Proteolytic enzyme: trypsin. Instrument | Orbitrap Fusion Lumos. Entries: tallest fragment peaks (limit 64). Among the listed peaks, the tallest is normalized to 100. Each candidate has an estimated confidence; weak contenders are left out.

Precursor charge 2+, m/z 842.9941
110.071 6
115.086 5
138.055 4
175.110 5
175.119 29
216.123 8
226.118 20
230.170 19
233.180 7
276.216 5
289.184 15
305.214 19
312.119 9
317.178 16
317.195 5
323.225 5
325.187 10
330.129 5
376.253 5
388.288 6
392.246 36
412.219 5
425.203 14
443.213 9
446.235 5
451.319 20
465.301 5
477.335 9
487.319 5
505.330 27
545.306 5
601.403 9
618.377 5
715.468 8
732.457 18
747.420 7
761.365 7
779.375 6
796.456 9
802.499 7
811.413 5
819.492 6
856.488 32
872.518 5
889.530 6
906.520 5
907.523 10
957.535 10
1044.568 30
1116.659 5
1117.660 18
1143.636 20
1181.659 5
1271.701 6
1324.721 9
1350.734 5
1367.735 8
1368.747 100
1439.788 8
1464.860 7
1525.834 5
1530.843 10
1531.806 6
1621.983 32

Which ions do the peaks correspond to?
intact tag at 305.214 | b1 at 392.246 | y1 at 451.319 | a2 at 477.335 | b2-H2O at 487.319 | b2 at 505.330 | b4 at 715.468 | y4-CH4SO at 732.457 | y4 at 796.456 | b5 at 802.499 | y5-CH4SO at 819.492 | b6 at 889.530 | y6-CH4SO at 906.520 | y8-CH4SO at 1116.659

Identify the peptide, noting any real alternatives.
- [TMTpro]-SLPLSSPTM[Oxidation]K[TMTpro], almost certain

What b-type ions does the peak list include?
b1, b2, b4, b5 and b6.